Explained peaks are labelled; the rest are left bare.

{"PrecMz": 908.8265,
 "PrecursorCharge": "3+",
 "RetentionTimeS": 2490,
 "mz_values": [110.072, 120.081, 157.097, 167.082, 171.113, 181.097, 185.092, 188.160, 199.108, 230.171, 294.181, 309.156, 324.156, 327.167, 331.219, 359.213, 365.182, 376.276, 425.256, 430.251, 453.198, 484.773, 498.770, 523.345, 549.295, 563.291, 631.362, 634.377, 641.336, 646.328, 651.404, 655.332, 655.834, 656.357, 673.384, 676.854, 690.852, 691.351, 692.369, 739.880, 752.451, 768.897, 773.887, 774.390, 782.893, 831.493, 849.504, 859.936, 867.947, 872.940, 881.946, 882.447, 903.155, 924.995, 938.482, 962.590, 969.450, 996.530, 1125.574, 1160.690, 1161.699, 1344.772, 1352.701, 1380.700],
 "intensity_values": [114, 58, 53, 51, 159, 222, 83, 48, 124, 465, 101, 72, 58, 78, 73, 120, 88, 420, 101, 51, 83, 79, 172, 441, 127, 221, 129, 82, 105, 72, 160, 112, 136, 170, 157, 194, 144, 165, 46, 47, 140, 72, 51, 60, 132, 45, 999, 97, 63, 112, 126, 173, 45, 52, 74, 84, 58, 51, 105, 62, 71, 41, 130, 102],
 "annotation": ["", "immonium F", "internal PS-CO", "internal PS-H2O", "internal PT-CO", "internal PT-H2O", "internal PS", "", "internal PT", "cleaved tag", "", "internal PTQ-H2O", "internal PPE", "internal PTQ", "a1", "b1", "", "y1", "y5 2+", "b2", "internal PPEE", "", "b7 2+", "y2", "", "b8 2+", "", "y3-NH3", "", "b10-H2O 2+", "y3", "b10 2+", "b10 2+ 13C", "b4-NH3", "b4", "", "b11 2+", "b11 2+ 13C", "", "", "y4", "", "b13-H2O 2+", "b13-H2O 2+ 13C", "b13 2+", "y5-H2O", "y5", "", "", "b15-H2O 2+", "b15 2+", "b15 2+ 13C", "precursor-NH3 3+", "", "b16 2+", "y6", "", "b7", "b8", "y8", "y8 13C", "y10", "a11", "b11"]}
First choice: [TMT6plex]-EASRPPEEPSAPSPTLPTQFK[TMT6plex] (99%)
Modified residues: a TMT 6/10/11-plex tag on the N-terminus and a TMT 6/10/11-plex tag on K21 | Theoretical neutral mass: 2723.4536 Da | Source protein: Negative elongation factor A (Nelfa, Q8BG30) | Species: Mus musculus | Observed mass: 2723.458 Da | Order not shown by the fragments: S3-R4, P5-E7, P9-S10, P12-S13, P14-T15

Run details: The sample was obtained from Mus musculus. Sample details: strain: C57BL/6 background; material: tibialis anterior muscle; health: mixed: healthy and Duchenne muscular dystrophy models; time: 16 weeks of age; multiplexed genotypes: wild type, mdx, mdx52 (3 mice each); fraction: IEF fraction 63. Protease used: trypsin. For these measurements the instrument was Q Exactive and fragmentation was done by HCD.